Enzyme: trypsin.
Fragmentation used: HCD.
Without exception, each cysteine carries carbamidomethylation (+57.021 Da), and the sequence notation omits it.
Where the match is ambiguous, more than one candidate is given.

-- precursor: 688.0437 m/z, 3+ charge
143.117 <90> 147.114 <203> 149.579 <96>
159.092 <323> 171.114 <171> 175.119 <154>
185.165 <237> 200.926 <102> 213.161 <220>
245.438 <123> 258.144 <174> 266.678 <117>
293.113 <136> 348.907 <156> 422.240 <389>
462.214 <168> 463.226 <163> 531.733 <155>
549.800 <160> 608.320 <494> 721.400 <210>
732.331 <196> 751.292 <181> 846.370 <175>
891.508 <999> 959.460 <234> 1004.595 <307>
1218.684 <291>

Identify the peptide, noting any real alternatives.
{"VLESDMGIGGVLGLLWFQK": "firm"}

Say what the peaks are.
  891.508 y7
  608.320 y4
  422.240 y3
  159.092 imm W
  1004.595 y8
  185.165 a2
  959.460 b10
  213.161 b2
  721.400 y5
  147.114 y1
  732.331 b7
  258.144 y2-NH3
  171.114 int. GI
  462.214 int. WFQ
  143.117 int. GI-CO